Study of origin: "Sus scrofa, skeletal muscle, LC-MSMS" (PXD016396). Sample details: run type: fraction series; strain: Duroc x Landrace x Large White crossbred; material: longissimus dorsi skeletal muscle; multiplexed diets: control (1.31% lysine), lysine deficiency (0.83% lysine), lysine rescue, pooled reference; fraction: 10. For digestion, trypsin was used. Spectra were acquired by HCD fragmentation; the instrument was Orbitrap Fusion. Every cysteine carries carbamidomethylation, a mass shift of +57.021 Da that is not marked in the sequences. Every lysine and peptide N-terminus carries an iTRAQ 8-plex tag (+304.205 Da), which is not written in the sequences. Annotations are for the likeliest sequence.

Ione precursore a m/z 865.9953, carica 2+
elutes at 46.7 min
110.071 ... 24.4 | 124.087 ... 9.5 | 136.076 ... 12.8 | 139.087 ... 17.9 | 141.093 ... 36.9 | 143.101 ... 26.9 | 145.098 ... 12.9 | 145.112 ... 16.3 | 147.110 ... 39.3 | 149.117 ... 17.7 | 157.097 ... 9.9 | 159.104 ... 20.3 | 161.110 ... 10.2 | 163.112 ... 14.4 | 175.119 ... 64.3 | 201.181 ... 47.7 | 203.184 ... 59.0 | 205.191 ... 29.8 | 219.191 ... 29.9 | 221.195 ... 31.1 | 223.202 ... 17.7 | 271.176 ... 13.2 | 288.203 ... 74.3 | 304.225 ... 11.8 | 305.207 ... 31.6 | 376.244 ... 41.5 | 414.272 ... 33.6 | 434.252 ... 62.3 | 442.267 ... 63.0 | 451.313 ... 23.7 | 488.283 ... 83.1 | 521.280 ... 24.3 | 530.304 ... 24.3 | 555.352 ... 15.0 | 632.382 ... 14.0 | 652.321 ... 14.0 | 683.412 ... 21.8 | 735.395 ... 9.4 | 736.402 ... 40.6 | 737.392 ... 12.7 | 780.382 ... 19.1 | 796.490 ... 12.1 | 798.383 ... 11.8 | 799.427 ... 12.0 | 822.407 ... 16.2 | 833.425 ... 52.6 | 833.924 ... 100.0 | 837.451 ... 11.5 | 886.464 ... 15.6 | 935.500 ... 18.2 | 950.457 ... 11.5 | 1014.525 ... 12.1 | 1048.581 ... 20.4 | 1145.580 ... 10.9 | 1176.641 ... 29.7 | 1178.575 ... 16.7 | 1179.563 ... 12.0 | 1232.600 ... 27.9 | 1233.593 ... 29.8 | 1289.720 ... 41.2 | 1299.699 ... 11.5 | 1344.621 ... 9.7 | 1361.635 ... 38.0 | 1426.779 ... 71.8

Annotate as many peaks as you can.
m/z 110.071: Imm-H
m/z 136.076: Imm-Y
m/z 175.119: y1
m/z 414.272: a1
m/z 442.267: b1
m/z 530.304: y4
m/z 555.352: b2
m/z 683.412: b3
m/z 796.490: b4
m/z 822.407: y6
m/z 935.500: y7
m/z 1048.581: y8
m/z 1176.641: y9
m/z 1289.720: y10

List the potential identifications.
HLQIIYEINQR
Assignment confidence: 99%
Alternative assignments: none

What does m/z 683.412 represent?
m/z 683.412 is due to b3, that is, the first 3 residues (HLQ), charge 1+.

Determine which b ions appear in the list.
b1, b2, b3 and b4.